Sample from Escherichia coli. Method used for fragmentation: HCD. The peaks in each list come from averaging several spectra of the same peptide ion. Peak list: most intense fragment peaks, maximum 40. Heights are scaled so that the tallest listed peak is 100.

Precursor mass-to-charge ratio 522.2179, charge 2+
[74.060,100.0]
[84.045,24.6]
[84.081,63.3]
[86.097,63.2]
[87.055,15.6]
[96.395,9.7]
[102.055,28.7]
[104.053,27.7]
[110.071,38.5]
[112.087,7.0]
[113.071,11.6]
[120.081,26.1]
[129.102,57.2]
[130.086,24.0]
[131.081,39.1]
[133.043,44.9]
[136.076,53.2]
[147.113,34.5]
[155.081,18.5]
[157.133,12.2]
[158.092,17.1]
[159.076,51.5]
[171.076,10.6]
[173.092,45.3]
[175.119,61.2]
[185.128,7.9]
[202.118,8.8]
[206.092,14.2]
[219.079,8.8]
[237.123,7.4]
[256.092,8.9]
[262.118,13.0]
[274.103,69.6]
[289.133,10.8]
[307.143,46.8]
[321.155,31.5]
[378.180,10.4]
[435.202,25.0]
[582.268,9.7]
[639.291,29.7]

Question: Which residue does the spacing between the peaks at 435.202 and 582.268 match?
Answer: The gap equals 147.066 and corresponds to phenylalanine (F), which has a residue mass of 147.068.

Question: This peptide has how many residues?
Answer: Peptide length = 10 residues.

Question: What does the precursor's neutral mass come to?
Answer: From (m/z − 1.00728) × 2 we get 1042.421 Da.

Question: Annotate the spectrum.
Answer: 74.060 [a1]; 274.103 [b3]; 84.081 [imm K-NH3]; 129.102 [y1-H2O]; 159.076 [b2]; 307.143 [y2]; 133.043 [imm C(cam)]; 131.081 [a2]; 147.113 [y1]; 639.291 [y6]; 104.053 [imm M]; 120.081 [imm F]; 435.202 [y4]; 130.086 [y1-NH3]; 262.118 [GFG internal]; 289.133 [y2-H2O]; 378.180 [y3]; 582.268 [y5]; 256.092 [b3-H2O]

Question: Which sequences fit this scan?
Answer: TGDMGFGAC[Carbamidomethyl]K (prob. 99%)

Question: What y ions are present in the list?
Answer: y1, y2, y3, y4, y5 and y6.

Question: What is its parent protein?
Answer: Serine--tRNA ligase (serS, P0A8L1), residues 330 to 339.

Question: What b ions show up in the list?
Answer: b2 and b3.

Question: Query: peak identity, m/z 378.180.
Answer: The signal at m/z 378.180 corresponds to y3, namely the last 3 residues (ACK), charge 1+.